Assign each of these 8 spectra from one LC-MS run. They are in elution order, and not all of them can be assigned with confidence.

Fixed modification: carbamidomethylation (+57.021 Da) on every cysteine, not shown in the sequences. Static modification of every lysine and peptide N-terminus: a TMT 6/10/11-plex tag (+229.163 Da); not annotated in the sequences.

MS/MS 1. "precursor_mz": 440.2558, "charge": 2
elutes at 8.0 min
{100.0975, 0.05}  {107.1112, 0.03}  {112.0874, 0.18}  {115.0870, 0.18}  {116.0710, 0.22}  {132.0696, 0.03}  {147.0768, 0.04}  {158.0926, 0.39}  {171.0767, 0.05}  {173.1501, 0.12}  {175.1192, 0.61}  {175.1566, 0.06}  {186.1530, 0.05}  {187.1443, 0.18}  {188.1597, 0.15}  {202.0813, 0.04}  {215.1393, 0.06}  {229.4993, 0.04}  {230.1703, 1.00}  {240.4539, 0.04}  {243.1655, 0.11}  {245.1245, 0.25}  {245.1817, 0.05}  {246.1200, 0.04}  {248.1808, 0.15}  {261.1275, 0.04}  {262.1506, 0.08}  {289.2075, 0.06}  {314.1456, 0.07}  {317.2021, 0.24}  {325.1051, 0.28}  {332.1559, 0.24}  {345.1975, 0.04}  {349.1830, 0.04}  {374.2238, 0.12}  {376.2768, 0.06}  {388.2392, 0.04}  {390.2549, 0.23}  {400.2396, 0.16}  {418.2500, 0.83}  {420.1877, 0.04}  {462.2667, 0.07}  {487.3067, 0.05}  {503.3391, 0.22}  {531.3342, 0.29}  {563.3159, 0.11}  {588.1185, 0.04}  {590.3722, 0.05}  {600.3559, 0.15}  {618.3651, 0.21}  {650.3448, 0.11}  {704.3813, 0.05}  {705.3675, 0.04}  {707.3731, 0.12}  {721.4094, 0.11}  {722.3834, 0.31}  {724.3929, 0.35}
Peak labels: nothing assigned
Possible identities: unknown

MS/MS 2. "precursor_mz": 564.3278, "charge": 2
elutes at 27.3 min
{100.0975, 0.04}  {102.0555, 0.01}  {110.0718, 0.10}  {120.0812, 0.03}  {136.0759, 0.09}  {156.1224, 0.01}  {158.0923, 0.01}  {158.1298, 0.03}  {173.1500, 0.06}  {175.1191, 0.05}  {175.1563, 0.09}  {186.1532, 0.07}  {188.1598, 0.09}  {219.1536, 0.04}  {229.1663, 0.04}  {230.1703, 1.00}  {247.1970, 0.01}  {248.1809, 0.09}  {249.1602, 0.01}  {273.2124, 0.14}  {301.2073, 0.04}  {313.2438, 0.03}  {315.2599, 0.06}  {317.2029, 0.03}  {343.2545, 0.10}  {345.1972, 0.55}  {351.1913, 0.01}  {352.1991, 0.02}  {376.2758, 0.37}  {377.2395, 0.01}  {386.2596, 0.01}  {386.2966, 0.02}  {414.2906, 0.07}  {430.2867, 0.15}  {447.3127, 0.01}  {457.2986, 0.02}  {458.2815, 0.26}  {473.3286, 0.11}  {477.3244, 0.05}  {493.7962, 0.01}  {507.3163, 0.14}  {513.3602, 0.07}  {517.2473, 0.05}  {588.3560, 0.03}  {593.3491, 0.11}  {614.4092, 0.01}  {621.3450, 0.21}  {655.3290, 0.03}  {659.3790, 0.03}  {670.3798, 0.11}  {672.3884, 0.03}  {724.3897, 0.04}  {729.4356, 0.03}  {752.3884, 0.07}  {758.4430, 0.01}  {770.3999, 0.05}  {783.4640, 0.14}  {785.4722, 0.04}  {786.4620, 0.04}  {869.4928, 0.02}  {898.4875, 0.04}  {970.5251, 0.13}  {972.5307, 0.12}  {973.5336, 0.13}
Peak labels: nothing assigned
Possible identities: no reliable match

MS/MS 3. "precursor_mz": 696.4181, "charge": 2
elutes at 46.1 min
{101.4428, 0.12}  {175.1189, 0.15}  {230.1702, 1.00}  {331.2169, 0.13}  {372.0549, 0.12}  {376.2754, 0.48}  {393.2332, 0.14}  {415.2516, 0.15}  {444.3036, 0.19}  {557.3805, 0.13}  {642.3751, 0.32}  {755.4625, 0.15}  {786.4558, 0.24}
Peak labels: cleaved tag 230.1702; b1 331.2169; y1 376.2754; b2 444.3036; b3 557.3805; b5 786.4558
Possible identities:
1. TLINDMVK	90%
Modifications: only the fixed ones

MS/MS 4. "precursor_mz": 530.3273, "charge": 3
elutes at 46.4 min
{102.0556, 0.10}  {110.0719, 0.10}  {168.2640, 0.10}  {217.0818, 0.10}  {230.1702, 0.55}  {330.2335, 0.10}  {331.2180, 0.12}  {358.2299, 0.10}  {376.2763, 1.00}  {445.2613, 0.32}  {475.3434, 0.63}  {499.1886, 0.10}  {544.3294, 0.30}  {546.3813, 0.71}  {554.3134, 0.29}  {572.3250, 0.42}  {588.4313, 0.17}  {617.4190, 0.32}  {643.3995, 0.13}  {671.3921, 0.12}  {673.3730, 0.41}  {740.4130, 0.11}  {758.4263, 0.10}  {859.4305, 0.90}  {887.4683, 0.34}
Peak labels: nothing assigned
Possible identities: unassigned
Some peaks fit a peptide that may have been co-isolated: TGPSVSELIVK, charge 3, m/z 529.99; its peaks: y1 376.2763; y2 475.3434; b4 572.3250; y3 588.4313; b5 671.3921; b6 758.4263; b7 887.4683

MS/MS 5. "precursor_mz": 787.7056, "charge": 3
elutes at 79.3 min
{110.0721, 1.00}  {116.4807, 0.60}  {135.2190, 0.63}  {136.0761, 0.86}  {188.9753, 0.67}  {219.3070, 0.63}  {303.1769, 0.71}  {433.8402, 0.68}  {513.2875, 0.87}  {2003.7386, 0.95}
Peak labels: nothing assigned
Possible identities: no confident match

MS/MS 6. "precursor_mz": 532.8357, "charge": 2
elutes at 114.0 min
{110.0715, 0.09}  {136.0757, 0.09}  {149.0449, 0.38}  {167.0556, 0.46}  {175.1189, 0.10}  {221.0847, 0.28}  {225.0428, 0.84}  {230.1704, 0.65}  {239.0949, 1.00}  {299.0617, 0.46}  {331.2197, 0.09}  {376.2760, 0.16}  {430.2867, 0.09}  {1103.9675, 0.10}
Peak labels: nothing assigned
Possible identities: no peptide assigned

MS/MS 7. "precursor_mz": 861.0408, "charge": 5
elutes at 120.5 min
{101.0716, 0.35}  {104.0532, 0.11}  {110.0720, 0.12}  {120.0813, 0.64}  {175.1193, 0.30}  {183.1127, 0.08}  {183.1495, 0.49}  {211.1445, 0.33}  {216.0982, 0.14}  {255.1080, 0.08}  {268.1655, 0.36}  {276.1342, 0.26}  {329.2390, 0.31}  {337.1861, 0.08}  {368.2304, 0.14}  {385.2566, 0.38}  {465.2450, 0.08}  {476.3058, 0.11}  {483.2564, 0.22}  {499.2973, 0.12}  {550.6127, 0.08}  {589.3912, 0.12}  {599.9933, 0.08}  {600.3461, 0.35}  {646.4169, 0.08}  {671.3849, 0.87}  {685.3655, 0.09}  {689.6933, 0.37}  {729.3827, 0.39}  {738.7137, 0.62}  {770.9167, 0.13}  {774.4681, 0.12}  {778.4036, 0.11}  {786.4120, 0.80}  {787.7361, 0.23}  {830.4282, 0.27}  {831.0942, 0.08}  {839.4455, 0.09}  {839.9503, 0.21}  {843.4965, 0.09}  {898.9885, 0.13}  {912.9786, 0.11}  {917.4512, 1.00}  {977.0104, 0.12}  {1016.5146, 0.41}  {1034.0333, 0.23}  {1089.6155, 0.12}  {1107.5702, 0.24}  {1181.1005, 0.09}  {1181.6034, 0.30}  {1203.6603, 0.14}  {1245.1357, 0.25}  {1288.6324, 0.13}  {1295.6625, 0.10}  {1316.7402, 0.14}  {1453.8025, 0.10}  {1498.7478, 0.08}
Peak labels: nothing assigned
Possible identities: no reliable match
Some peaks fit a peptide that may have been co-isolated: VFLGQSIDNLHSHFQNFFQVITPLGSQVMDATNPIR, charge 5, m/z 860.84; its peaks: y1 175.1193; y3 385.2566; b2 476.3058; y4 499.2973; b3 589.3912; y5 600.3461; b4 646.4169; y6 671.3849; b5 774.4681; y7 786.4120; y8 917.4512; y9 1016.5146; b8 1089.6155; b9 1203.6603; y12 1288.6324; b10 1316.7402; b11 1453.8025

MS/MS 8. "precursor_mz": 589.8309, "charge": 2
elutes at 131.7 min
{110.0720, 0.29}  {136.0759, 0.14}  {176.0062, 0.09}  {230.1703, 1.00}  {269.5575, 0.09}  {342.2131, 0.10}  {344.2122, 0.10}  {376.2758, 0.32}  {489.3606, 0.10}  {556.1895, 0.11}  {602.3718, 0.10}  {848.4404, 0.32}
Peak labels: nothing assigned
Possible identities: no reliable match

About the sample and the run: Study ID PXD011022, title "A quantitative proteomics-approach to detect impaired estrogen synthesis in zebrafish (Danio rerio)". organism=Danio rerio. Peptides were generated by digestion with trypsin. Source instrument: Q Exactive.